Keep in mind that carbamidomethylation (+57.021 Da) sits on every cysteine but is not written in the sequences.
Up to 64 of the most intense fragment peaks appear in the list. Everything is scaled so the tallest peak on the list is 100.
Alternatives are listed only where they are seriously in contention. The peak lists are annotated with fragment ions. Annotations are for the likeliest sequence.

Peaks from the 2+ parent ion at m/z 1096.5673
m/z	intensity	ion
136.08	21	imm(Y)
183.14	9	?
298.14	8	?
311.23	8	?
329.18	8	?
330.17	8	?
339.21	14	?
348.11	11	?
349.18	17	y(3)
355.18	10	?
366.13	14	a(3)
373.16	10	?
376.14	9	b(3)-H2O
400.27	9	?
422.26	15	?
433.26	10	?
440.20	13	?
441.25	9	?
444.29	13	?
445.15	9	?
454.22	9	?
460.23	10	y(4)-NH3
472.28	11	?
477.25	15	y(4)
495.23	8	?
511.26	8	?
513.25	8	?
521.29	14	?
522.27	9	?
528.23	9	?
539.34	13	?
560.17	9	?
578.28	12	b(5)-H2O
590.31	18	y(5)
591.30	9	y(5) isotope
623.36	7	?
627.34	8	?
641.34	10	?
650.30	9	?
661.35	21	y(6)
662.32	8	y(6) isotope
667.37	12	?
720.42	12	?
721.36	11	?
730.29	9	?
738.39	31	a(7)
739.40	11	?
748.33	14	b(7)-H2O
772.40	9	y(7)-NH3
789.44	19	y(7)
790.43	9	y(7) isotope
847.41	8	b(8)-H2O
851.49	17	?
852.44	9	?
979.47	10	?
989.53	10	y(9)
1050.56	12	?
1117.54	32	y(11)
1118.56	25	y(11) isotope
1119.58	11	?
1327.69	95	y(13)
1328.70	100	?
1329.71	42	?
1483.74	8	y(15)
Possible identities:
* ETYN(deam)SLGVPIGATVQAIQAMK - 0.90
Organism: Trichodesmium erythraeum
Precursor neutral mass: 2191.120 Da

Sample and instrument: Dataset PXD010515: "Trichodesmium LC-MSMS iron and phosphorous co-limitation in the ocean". In terms of species, the sample is from Trichodesmium erythraeum IMS101. Sample details: strain: IMS101. Proteins were cut into peptides with trypsin. Note that the instrument was Orbitrap Fusion. MS2 resolution: low (0.5 m/z tolerance).